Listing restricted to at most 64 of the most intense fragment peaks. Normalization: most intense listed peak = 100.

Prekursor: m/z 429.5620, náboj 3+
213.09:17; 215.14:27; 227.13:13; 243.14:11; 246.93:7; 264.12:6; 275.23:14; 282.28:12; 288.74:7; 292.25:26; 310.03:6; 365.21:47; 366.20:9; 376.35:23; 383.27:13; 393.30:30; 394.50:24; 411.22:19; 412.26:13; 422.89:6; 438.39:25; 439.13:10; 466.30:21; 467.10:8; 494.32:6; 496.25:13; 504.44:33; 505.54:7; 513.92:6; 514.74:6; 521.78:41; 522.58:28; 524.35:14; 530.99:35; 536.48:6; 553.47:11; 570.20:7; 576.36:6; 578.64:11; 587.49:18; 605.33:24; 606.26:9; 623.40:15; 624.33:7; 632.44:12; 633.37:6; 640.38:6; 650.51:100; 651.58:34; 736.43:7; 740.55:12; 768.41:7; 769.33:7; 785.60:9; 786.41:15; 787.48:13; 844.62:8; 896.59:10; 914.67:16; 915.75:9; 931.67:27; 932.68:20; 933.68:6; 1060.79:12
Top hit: IIESGHPDYKK
Confidence: 0.99
Calculated mass: 1285.6667 Da | Intensity explained: 34% | Backbone bonds with an ion: 8 of 10 | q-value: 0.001 | Measured neutral mass: 1285.664 Da
Peak annotations: 275.23 y2 | 438.39 y3 | 553.47 y4 | 650.51 y5 | 844.62 y7 | 422.89 y7 2+ | 931.67 y8 | 466.30 y8 2+ | 1060.79 y9 | 530.99 y9 2+ | 587.49 y10 2+ | 227.13 b2 | 536.48 y4-NH3 | 651.58 y5 iso1 | 932.68 y8 iso1

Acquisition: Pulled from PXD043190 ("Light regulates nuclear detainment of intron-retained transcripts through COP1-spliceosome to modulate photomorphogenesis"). Organism of origin: Arabidopsis thaliana. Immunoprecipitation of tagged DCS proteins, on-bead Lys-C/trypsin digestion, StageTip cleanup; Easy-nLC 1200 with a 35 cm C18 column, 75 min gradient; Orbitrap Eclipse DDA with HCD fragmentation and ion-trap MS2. Recorded for this sample: genotype: DCS4 overexpression (Flag tag); treatment: immunoprecipitation bait DCS4 (Flag tag). The proteins underwent trypsin digestion. The fragmentation method was HCD. Fragment masses are of low resolution, good to about 0.5 m/z.